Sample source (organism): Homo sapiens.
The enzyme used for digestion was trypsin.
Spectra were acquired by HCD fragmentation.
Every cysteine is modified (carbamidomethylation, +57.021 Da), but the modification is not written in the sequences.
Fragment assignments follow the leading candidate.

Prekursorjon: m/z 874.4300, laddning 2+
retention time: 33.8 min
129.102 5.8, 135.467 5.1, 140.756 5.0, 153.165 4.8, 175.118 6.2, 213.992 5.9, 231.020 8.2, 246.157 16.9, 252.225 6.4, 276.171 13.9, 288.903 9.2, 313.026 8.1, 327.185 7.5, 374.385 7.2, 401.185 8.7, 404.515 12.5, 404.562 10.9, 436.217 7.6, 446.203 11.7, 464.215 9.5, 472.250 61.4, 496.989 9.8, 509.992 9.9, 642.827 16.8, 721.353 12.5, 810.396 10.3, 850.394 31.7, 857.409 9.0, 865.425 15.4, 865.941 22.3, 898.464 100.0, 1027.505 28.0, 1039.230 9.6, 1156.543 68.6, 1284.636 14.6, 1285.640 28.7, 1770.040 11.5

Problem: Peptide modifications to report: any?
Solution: Yes, the following: deamidation on Q10.

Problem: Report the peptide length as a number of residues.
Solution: A total of 16 residues.

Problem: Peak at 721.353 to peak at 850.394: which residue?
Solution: The gap amounts to 129.041; the matching residue is glutamate (E) at residue mass 129.043.

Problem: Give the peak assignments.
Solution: 175.118 -> y(1) +R | 246.157 -> y(2) +A | 472.250 -> y(4) +PE | 898.464 -> y(8) | 1027.505 -> y(9) +E | 1156.543 -> y(10) +E | 1284.636 -> y(11) +K | 642.827 -> y(11)^2 | 810.396 -> y(14)^2 +STF | 464.215 -> b(5) | 721.353 -> b(7) +KE | 850.394 -> b(8) +E | 446.203 -> b(5)-H2O | 436.217 -> a(5) | 865.425 -> precursor-H2O^2 | 276.171 -> int FK

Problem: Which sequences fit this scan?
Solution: {"GASTFKEEPQ[+0.9840]TVPEAR": "99%"}

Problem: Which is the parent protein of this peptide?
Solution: Transcription factor JunB (JUNB, P17275), residues 235 to 250.

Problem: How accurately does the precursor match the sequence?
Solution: That is an error of +1.7 ppm, since the calculated m/z is 874.4285.